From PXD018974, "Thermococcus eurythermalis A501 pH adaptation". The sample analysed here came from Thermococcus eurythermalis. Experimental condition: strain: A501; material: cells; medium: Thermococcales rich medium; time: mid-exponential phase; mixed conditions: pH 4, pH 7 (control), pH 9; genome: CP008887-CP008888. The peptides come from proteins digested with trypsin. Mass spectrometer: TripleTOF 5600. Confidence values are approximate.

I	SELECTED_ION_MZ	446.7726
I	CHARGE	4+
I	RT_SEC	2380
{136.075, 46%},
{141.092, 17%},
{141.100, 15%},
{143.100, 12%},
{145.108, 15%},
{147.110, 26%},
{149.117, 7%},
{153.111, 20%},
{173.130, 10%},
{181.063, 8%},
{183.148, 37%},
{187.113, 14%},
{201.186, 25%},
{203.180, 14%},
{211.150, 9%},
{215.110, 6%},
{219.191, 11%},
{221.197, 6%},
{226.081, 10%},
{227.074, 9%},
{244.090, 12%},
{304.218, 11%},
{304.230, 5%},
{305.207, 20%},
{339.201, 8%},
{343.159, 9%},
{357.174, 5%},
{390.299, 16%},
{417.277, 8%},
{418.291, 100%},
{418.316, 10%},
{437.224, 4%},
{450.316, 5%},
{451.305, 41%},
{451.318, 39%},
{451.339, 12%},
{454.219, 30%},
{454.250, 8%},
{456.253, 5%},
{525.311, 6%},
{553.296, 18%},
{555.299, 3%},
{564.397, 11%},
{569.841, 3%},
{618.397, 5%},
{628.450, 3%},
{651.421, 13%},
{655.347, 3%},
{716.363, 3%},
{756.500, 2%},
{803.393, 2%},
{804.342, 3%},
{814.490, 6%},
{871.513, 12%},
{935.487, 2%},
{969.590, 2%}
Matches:
#1 [iTRAQ8plex]-IPIQDVYSIK[iTRAQ8plex] 99%
Formula: C69[13C]14H138N18[15N]2O22
Theoretical neutral mass: 1783.0705 Da
Mass error: -5.1 ppm
Explained intensity: 45%
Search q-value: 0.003
From protein: Elongation factor 1-alpha (tuf, A0A097QW59)
Protein positions: 223-232
Species: Thermococcus eurythermalis
Neutral mass: 1783.061 Da
Residues whose order the peaks leave open: P2-I3
Identified fragments: 418.291 -> b1, 136.075 -> Imm-Y, 451.318 -> y1, 454.219 -> int(PIQD), 305.207 -> intact tag, 553.296 -> int(PIQDV), 390.299 -> a1, 651.421 -> y3, 871.513 -> b5, 564.397 -> y2, 343.159 -> int(QDV), 339.201 -> int(PIQ), 814.490 -> y4, 357.174 -> int(IQD), 569.841 -> y7-18^2, 628.450 -> b3, 716.363 -> int(PIQDVY), 756.500 -> b4